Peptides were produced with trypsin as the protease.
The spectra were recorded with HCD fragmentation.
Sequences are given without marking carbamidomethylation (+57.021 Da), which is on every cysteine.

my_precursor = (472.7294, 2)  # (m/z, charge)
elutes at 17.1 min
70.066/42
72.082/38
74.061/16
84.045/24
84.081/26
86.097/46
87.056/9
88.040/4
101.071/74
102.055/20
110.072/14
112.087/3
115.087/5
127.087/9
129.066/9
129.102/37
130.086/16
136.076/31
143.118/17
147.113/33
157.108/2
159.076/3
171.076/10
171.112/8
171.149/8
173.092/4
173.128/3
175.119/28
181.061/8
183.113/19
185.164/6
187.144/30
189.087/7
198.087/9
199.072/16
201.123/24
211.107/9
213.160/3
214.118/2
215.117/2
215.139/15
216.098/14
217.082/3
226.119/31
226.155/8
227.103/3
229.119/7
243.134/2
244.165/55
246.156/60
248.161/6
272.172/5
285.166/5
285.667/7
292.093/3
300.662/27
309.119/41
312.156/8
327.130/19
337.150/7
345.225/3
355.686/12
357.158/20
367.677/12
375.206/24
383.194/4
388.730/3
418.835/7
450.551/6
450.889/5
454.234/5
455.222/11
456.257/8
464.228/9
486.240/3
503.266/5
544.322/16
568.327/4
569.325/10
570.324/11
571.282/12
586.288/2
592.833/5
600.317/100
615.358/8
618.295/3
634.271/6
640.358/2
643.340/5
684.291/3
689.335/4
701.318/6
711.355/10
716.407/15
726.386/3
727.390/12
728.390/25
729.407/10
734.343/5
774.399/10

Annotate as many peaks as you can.
immonium P: 70.07
immonium E-H2O: 84.05
immonium K-NH3: 84.08
immonium Q: 101.07
a(1): 102.06
y(1)-H2O: 129.10
y(1)-NH3: 130.09
y(1): 147.11
a(2): 189.09
b(2)-H2O: 199.07
b(2): 217.08
y(2)-H2O: 226.16
y(2): 244.17
y(5)++: 300.66
b(3)-H2O: 327.13
PQM internal: 357.16
y(3): 375.21
y(4)-NH3: 486.24
y(4): 503.27
y(5): 600.32
y(6)-NH3: 711.36

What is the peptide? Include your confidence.
ESQPQMPK, 0.99

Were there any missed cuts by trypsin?
No missed cleavages.

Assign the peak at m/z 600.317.
mz=600.317; ion=y(5); description=the last 5 residues (PQMPK), charge 1+

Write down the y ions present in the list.
y1, y2, y3, y4 and y5.

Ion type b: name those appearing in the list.
b2.